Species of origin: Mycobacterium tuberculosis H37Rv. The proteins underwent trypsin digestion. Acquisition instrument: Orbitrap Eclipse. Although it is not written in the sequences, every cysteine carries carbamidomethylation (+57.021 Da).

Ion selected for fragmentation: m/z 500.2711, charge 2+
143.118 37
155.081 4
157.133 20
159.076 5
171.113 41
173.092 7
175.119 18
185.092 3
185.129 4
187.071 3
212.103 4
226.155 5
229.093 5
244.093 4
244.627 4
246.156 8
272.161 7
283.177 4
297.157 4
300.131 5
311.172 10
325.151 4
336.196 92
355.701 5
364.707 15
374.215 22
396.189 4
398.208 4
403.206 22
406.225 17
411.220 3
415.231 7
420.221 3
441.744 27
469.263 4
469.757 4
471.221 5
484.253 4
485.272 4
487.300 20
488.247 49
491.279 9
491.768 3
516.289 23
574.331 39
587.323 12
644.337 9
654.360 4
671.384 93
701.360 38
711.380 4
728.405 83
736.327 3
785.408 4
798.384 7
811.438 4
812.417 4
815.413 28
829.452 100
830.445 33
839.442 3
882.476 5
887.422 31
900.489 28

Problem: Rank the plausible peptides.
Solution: AINNALGGNR [firm, 99%]

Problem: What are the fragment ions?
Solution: 815.413 (y8) | 516.289 (y5) | 403.206 (y4) | 157.133 (a2) | 175.119 (y1) | 587.323 (y6) | 798.384 (y8-NH3) | 711.380 (b8) | 484.253 (b5) | 396.189 (b4-NH3) | 185.129 (b2) | 654.360 (b7)

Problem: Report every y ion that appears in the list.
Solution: y1, y4, y5, y6 and y8.

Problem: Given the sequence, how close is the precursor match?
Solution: +1.9 ppm, based on a calculated m/z of 500.2701.